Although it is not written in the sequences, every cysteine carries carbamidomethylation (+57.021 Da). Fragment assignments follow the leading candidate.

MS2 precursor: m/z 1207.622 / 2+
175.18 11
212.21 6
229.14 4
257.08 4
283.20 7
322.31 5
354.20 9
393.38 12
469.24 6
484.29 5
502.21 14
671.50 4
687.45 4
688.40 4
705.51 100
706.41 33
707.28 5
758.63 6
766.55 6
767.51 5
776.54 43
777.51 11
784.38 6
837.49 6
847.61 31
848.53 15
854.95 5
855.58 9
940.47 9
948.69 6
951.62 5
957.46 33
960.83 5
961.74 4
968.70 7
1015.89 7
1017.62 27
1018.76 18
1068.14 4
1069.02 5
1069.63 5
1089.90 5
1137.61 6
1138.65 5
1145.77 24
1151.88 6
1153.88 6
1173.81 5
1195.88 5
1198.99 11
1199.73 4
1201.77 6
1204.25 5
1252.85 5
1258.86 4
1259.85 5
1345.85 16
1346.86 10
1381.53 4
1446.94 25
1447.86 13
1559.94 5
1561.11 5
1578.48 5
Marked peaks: 175.18 [y1] | 212.21 [b2-NH3] | 229.14 [b2] | 322.31 [y2] | 393.38 [y3] | 484.29 [b5-H2O] | 502.21 [b5] | 687.45 [y6-H2O] | 688.40 [y6-NH3] | 705.51 [y6] | 706.41 [y6 isotope] | 758.63 [y7-H2O] | 766.55 [b8-H2O] | 776.54 [y7] | 777.51 [y7 isotope] | 784.38 [b8] | 837.49 [b9-H2O] | 847.61 [y8] | 848.53 [y8 isotope] | 855.58 [b9] | 940.47 [a10] | 951.62 [b10-NH3] | 957.46 [y19^2] | 968.70 [b10] | 1017.62 [y10] | 1018.76 [y10 isotope] | 1069.63 [b11] | 1145.77 [y11] | 1198.99 [precursor-H2O^2] | 1252.85 [b13-NH3] | 1258.86 [y12] | 1345.85 [y13] | 1346.86 [y13 isotope] | 1446.94 [y14] | 1447.86 [y14 isotope] | 1559.94 [y15] | 1561.11 [y15 isotope]
Putative peptide: LDGTDPNAALTSLQGLAAPTNAFR - 0.99
Mods: none; Elemental formula: C104H168N30O36; Monoisotopic mass: 2413.2238 Da; Share of listed intensity explained: 79%; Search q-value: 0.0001

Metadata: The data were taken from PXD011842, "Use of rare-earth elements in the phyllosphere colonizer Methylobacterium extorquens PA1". Sample source (organism): Methylorubrum extorquens PA1. The digesting enzyme was trypsin. Spectra from Orbitrap Fusion, fragmentation method HCD. Expect fragment mass errors of up to 0.5 m/z.